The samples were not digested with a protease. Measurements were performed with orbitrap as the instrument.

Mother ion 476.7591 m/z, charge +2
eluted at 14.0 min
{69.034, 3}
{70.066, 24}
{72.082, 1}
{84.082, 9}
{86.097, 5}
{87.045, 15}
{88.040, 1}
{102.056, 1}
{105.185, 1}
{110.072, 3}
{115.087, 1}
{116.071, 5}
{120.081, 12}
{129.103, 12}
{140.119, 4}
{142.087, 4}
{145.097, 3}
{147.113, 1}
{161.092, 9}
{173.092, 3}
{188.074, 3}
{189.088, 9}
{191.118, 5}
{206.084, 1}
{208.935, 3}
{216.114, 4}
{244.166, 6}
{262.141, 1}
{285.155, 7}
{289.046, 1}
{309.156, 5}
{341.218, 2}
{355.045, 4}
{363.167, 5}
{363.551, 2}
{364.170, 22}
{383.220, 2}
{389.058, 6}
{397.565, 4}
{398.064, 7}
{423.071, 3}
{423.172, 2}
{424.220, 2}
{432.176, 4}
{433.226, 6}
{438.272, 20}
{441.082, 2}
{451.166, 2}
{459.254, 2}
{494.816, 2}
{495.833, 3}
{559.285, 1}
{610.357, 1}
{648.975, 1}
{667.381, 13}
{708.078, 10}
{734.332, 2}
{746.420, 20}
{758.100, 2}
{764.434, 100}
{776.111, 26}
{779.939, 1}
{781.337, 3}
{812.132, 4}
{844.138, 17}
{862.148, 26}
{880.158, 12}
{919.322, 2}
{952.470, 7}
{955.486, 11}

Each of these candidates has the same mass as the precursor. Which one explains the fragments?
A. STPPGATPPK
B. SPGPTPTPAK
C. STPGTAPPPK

The answer is C, STPGTAPPPK.

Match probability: 99%
Peaks accounted for: Imm-P 70.066 | Imm-K-NH3 84.082 | y1-H2O 129.103 | y1 147.113 | a2 161.092 | b2 189.088 | y2 244.166 | y3 341.218 | internal-PGTAP 424.220 | y4 438.272 | y6 610.357 | y7 667.381 | y8-H2O 746.420 | y8 764.434